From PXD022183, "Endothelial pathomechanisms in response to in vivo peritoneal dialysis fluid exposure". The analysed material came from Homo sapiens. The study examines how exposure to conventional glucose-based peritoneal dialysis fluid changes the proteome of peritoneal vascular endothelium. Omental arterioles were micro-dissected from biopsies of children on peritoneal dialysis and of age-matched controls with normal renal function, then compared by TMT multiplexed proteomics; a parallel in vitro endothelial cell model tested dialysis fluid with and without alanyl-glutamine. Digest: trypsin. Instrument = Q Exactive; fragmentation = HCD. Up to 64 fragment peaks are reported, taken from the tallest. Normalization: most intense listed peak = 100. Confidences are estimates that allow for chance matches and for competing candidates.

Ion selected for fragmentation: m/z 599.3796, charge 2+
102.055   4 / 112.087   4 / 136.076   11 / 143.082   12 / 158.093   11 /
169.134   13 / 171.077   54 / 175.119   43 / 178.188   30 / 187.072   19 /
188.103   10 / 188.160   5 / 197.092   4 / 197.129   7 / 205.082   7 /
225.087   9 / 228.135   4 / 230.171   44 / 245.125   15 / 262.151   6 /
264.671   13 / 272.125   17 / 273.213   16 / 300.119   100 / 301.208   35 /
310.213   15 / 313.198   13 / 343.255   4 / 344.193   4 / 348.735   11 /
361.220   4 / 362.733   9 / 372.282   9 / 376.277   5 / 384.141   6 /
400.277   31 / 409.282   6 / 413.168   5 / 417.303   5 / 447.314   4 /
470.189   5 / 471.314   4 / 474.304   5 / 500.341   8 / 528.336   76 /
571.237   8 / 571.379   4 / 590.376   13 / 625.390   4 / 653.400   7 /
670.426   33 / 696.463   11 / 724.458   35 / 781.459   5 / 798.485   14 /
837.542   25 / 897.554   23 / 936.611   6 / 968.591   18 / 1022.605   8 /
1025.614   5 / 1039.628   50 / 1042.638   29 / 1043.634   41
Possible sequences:
  (+229.16)-AVQPVLVSR | 0.99
Precursor mass error: +0.2 ppm | Protein: Lysophosphatidylcholine acyltransferase 2 (LPCAT2, Q7L5N7) | Position in protein: 181-189 | Neutral mass: 1196.745 Da
What each peak is: immonium R-NH3 112.087; y(1)-NH3+ 158.093; internal-PV-CO 169.134; y(1)+ 175.119; internal-PV 197.129; internal-VQ 228.135; tag ion 230.171; y(2)-NH3+ 245.125; y(2)+ 262.151; a(1)+ 273.213; b(1)+ 301.208; internal-PVL 310.213; y(3)-NH3+ 344.193; y(3)+ 361.220; a(2)+ 372.282; b(2)+ 400.277; internal-PVLV 409.282; y(4)+ 474.304; a(3)+ 500.341; b(3)+ 528.336; prec-H2O++ 590.376; b(4)+ 625.390; y(6)-NH3+ 653.400; y(6)+ 670.426; a(5)+ 696.463; b(5)+ 724.458; y(7)-NH3+ 781.459; y(7)+ 798.485; b(6)+ 837.542; y(8)+ 897.554; b(7)+ 936.611